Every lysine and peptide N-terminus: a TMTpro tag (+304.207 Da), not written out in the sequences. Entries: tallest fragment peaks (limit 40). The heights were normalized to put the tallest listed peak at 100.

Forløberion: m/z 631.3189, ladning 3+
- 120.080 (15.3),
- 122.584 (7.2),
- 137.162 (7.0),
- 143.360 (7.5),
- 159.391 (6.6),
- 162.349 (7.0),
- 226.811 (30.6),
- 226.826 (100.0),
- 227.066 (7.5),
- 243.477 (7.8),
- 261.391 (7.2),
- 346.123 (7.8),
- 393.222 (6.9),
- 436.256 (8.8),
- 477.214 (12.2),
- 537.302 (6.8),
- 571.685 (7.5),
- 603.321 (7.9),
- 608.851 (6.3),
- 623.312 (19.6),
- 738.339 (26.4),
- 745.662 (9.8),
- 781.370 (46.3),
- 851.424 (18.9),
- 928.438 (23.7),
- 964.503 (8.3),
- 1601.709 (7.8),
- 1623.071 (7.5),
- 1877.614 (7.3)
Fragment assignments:
- 393.222: y3
- 623.312: y5
- 738.339: y6
- 851.424: y7
- 964.503: y8
- 436.256: b1
- 537.302: b2
- 781.370: b4
- 928.438: b5
- 346.123: internal-TED
- 120.080: immonium F
Interpretation: MTEDFLLDTEFAR
Probability: 99%
Modified residues: only the fixed ones; Molecular formula: C78[13C]7H131N17[15N]2O27S; Intensity explained: 43%; Bonds covered: 8 of 12; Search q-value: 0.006; Cleavage: one end was not made by the enzyme; Order not shown by the fragments: E3-D4, T9-E10, F11-R13

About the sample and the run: The proteins had been digested by trypsin. The data come from Orbitrap Fusion Lumos.